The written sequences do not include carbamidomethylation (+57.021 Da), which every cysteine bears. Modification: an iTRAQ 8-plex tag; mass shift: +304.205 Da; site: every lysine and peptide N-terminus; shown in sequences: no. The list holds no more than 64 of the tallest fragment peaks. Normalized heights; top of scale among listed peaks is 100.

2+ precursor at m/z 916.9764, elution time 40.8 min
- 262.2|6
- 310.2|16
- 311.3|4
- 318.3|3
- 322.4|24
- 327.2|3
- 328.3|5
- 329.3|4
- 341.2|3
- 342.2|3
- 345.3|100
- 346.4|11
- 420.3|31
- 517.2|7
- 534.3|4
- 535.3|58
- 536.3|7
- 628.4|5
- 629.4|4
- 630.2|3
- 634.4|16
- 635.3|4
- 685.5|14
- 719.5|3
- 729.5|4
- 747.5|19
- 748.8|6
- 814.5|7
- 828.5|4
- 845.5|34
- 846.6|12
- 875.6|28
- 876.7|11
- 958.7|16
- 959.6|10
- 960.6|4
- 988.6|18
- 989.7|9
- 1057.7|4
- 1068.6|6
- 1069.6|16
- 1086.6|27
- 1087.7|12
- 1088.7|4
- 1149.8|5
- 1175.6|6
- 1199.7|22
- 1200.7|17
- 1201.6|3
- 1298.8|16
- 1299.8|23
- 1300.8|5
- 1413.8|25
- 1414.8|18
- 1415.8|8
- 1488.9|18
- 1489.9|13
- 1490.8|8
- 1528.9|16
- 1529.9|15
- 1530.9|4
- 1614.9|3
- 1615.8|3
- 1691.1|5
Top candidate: DDVIQICGPADGIR
Certainty: very high
Modifications: only the fixed ones
Formula: C70[13C]7H129N22[15N]O26S
Monoisotopic mass: 1831.9405 Da
Share of listed intensity explained: 73%
Observed mass: 1831.938 Da
Peak annotations: 345.3 is y(3); 628.4 is y(6); 685.5 is y(7); 845.5 is y(8); 958.7 is y(9); 1086.6 is y(10); 1199.7 is y(11); 1298.8 is y(12); 1413.8 is y(13); 420.3 is b(1); 535.3 is b(2); 634.4 is b(3); 747.5 is b(4); 875.6 is b(5); 988.6 is b(6); 1488.9 is b(11); 328.3 is y(3)-NH3; 828.5 is y(8)-NH3; 1068.6 is y(10)-H2O; 1069.6 is y(10)-NH3; 729.5 is b(4)-H2O; 719.5 is a(4); 536.3 is b(2) isotope; 635.3 is b(3) isotope; 846.6 is y(8) isotope; 876.7 is b(5) isotope; 959.6 is y(9) isotope; 989.7 is b(6) isotope; 1087.7 is y(10) isotope; 1200.7 is y(11) isotope; 1414.8 is y(13) isotope; 1489.9 is b(11) isotope

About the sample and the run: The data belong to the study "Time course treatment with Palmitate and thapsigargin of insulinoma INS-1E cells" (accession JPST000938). Species: Rattus rattus. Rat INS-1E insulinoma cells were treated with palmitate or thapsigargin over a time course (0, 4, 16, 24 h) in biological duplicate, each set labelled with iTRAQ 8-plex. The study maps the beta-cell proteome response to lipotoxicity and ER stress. Sample conditions: material: INS-1E insulinoma cells; strain: INS-1E. The proteins were cleaved with trypsin. Acquired on LTQ Orbitrap Velos with CID. Fragment masses are of low resolution, good to about 0.5 m/z.